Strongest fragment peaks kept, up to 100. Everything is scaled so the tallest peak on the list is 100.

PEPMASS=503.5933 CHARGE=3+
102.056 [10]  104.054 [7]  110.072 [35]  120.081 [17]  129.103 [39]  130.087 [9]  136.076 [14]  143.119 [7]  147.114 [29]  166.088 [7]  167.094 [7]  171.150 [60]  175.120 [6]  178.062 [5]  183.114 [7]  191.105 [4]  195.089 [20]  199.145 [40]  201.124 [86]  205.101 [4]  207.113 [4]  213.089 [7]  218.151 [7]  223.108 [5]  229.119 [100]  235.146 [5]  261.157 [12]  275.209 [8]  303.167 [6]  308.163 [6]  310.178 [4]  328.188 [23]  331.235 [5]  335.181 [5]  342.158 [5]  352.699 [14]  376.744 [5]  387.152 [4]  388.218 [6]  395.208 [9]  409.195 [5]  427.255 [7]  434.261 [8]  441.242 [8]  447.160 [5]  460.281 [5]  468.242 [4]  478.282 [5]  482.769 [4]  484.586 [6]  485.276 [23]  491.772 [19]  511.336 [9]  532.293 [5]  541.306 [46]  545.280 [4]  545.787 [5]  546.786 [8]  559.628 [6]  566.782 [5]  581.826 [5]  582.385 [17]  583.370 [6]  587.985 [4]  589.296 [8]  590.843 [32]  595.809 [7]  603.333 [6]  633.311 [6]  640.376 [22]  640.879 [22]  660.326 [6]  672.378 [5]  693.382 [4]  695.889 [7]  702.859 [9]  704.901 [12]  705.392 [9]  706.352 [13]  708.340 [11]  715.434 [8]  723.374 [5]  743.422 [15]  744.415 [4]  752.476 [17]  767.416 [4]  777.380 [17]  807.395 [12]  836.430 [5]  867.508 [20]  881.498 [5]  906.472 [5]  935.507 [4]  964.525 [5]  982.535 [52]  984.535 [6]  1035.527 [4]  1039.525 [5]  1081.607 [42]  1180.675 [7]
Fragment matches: 147.114 -> y1 | 218.151 -> y2 | 331.235 -> y3 | 460.281 -> y4 | 706.352 -> y6 | 777.380 -> y7 | 1039.525 -> y9 | 484.586 -> y12^3+ | 195.089 -> b2 | 342.158 -> b3 | 633.311 -> b5 | 129.103 -> y1-H2O | 130.087 -> y1-NH3 | 201.124 -> y2-NH3 | 167.094 -> a2 | 447.160 -> internal-ADME | 102.056 -> immonium E | 104.054 -> immonium M | 110.072 -> immonium H | 120.081 -> immonium F | 136.076 -> immonium Y
Interpretation: GHFKYVADMELAK (99%)
Modifications: none; Calculated mass: 1507.7493 Da; Error: +5.8 ppm; Intensity explained: 27%; Backbone bonds with an ion: 11 of 12
Likely interfering peptide: VEVVVDDGIAHVKK (3+), giving 229.119 -> b2 | 275.209 -> y2 | 328.188 -> b3 | 427.255 -> b4 | 511.336 -> y4 | 867.508 -> y8 | 982.535 -> y9 | 1081.607 -> y10 | 1180.675 -> y11

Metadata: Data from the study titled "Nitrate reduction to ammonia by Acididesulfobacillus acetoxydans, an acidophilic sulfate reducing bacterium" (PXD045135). The sample is from Acididesulfobacillus acetoxydans. Conditions of this sample: strain: DSM 29876; material: cells; medium: anoxic basal medium with glycerol and yeast extract; time: mid-exponential phase; treatment: sulfate as electron acceptor (20 mM sulfate). Cleaved with trypsin. The measurements used Orbitrap Exploris 480 as the mass spectrometer and HCD for fragmentation.